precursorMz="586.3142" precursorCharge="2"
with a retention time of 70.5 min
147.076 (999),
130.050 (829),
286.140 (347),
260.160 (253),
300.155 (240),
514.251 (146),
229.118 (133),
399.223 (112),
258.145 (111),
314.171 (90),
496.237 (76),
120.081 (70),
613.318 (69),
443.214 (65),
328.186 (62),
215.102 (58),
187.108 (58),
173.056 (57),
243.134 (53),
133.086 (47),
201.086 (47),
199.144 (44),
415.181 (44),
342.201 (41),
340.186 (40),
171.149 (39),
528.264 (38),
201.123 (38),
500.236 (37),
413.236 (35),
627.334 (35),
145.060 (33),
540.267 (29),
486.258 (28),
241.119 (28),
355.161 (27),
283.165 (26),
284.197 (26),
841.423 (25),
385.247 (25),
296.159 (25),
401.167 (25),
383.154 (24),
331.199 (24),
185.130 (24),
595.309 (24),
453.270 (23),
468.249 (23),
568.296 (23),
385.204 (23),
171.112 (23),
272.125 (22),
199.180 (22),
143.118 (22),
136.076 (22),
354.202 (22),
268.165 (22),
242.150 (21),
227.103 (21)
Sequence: DGLLDVVEALQ
Assignment confidence: 0.99
Modified residues: none
Precursor error: +0.5 ppm
Bonds covered: 8 of 10
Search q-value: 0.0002
Source protein: Acyl-coenzyme A thioesterase 2, mitochondrial (Acot2, Q9QYR9)
Residues: 328-338
Precursor neutral mass: 1170.614 Da
Termini: one end was not made by the enzyme
Residues whose order the peaks leave open: D1-G2, V7-E8
Identified fragments: y1 +Q 147.076; y2 +L 260.160; y3 +A 331.199; b2 +DG 173.056; b3 +L 286.140; b4 +L 399.223; b5 +D 514.251; b6 +V 613.318; b8 +VE 841.423; y1-NH3 130.050; y2-H2O 242.150; y2-NH3 243.134; y3-NH3 314.171; y4-NH3 443.214; b5-H2O 496.237; b6-H2O 595.309; a2 145.060; a3 258.145; a5 486.258; int. GL-CO 143.118; int. GL 171.112; int. VV-CO 171.149; int. AL 185.130; int. DV-CO 187.108; int. VV 199.144; int. EA 201.086; int. LD-CO 201.123; int. DV 215.102; int. LD 229.118; int. GLL 284.197; int. VEA 300.155; int. LDV 328.186; int. LLD 342.201; int. VEAL 413.236

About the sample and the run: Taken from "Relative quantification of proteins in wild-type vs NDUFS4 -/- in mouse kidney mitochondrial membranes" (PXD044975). Species: Mus musculus. The sample: material: kidney mitochondrial membranes; genotype: wild type; health: healthy; time: age 4-5 weeks. The peptides come from proteins digested with trypsin. Tandem mass spectra were obtained on Q Exactive HF by means of HCD fragmentation.